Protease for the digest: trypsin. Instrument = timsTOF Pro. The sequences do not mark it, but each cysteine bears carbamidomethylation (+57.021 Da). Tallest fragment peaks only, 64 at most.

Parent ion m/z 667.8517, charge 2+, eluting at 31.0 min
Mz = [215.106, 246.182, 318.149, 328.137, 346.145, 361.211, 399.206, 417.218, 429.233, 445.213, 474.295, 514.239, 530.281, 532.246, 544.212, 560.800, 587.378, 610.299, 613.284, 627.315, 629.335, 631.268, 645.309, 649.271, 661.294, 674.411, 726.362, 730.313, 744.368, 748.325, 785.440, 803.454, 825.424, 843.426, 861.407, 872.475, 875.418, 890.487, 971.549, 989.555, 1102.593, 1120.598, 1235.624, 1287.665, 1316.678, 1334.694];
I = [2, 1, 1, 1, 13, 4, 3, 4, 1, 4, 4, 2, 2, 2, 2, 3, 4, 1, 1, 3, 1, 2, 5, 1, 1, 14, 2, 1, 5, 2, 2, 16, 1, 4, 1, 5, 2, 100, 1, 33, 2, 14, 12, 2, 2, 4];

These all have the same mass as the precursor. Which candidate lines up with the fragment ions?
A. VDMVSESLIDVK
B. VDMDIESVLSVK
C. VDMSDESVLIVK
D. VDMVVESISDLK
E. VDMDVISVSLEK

A, i.e. VDMVSESLIDVK.

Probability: 0.99
Peaks accounted for: 246.182 [y2]; 361.211 [y3]; 474.295 [y4]; 587.378 [y5]; 674.411 [y6]; 803.454 [y7]; 890.487 [y8]; 989.555 [y9]; 1120.598 [y10]; 560.800 [y10^2]; 1235.624 [y11]; 215.106 [b2]; 346.145 [b3]; 445.213 [b4]; 532.246 [b5]; 661.294 [b6]; 748.325 [b7]; 861.407 [b8]; 785.440 [y7-18]; 872.475 [y8-18]; 971.549 [y9-18]; 1102.593 [y10-18]; 328.137 [b3-18]; 514.239 [b5-18]; 730.313 [b7-18]; 318.149 [a3]; 417.218 [a4]; 1334.694 [prec]; 429.233 [int. SLID]